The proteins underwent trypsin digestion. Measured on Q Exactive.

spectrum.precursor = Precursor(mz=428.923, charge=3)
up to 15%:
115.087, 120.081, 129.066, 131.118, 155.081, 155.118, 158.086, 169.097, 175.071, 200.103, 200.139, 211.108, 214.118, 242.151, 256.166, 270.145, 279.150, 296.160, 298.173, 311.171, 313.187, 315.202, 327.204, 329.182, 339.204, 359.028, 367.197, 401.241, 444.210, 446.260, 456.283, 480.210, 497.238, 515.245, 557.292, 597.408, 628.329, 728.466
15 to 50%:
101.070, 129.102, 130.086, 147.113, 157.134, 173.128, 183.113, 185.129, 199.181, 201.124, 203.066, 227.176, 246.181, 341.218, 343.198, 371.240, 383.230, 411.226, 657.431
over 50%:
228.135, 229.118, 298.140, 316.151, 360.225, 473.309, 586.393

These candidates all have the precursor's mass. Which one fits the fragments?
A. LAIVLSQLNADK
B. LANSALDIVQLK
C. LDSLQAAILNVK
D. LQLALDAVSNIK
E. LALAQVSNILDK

Candidate C, LDSLQAAILNVK.

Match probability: 99%
Labelled peaks:
101.07: imm Q
129.10: y1-H2O+
130.09: y1-NH3+
147.11: y1+
157.13: internal-AI-CO
175.07: internal-DS-CO
185.13: internal-AI
199.18: internal-IL-CO
200.10: internal-QA
200.14: internal-LN-CO
201.12: a2+
203.07: internal-DS
211.11: b2-H2O+
214.12: internal-NV
227.18: internal-IL
228.14: internal-LN
229.12: b2+
242.15: internal-LQ
246.18: y2+
256.17: internal-AAI
298.14: b3-H2O+
311.17: internal-SLQ-H2O
313.19: internal-LQA
316.15: b3+
327.20: internal-LNV
329.18: internal-SLQ
341.22: internal-ILN
343.20: y3-NH3+
360.23: y3+
411.23: b4-H2O+
444.21: internal-DSLQ
456.28: y4-NH3+
473.31: y4+
557.29: b5+
586.39: y5+
628.33: b6+
657.43: y6+
728.47: y7+